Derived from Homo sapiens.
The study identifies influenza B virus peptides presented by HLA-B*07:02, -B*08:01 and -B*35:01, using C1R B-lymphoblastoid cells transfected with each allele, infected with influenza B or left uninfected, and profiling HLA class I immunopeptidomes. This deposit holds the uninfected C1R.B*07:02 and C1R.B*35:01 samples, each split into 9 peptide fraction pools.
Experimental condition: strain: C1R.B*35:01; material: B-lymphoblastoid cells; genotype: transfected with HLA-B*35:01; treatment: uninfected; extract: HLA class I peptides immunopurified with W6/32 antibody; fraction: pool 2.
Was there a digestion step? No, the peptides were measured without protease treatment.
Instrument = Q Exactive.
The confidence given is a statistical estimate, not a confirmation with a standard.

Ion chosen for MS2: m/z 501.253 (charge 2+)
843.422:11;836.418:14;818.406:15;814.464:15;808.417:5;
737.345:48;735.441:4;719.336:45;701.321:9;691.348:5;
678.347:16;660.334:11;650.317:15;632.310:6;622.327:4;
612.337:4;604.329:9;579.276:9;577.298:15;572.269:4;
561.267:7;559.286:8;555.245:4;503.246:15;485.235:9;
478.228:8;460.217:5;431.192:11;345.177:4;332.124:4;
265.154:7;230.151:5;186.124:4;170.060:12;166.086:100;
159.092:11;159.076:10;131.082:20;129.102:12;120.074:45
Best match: SATKDFSVF
Confidence in the match: 95%
Modifications: none
Chemical formula: C46H68N10O15
Bond coverage: 5 of 8
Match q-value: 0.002
From protein: Mitochondrial proton/calcium exchanger protein (LETM1, O95202)
Protein's organism: Homo sapiens
Observed mass: 1000.491 Da
Residues whose order the peaks leave open: S1-A2, T3-D5
Fragment matches:
ion	m/z
y1	166.086
b7	737.345
b7-H2O	719.336
a2	131.082
b5	503.246
b8-H2O	818.406
b6	650.317
b8	836.418
y7	843.422
b2	159.076
b5-H2O	485.235
internal-KDFS	478.228
y2	265.154
b6-H2O	632.310
internal-TK	230.151
a8	808.417
internal-TKD	345.177